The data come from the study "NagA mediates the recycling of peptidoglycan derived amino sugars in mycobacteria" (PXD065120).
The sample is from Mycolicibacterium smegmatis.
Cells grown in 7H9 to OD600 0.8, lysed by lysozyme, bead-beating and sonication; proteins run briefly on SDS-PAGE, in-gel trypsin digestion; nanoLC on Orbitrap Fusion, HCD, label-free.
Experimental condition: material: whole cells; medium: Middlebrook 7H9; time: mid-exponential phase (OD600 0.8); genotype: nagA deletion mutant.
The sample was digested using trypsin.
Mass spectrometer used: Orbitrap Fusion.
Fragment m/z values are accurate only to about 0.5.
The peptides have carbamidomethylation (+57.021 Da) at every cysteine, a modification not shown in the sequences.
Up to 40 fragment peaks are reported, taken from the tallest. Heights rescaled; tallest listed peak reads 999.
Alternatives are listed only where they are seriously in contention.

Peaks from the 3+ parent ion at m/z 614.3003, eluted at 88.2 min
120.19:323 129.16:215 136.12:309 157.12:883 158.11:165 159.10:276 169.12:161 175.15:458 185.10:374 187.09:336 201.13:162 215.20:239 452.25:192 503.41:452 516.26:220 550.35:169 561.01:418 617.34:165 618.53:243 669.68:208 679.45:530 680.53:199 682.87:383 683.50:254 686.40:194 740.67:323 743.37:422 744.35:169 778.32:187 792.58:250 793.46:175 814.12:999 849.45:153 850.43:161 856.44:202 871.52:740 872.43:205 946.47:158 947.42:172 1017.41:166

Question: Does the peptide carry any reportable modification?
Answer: No, nothing to report.

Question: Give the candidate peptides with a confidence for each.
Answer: VDFDEDDRWIVLYR (0.99)

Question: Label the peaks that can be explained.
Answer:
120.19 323 F immonium
129.16 215 ?
136.12 309 Y immonium
157.12 883 y1-18
158.11 165 ?
159.10 276 W immonium
169.12 161 ?
175.15 458 y1
185.10 374 ?
187.09 336 a2
201.13 162 ?
215.20 239 b2
452.25 192 ?
503.41 452 y7^2+
516.26 220 ?
550.35 169 y4
561.01 418 y8^2+
617.34 165 ?
618.53 243 y9^2+
669.68 208 ?
679.45 530 ?
680.53 199 ?
682.87 383 y10^2+
683.50 254 ?
686.40 194 ?
740.67 323 y11^2+
743.37 422 b12-18^2+
744.35 169 ?
778.32 187 ?
792.58 250 ?
793.46 175 ?
814.12 999 y12^2+
849.45 153 y6
850.43 161 ?
856.44 202 ?
871.52 740 y13^2+
872.43 205 ?
946.47 158 ?
947.42 172 ?
1017.41 166 ?

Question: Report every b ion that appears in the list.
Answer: b2.

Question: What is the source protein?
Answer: Malto-oligosyltrehalose trehalohydrolase (treZ, I7G8P5), residues 512 to 525.

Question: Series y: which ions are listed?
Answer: y1, y4, y6, y7, y8, y9, y10, y11, y12 and y13.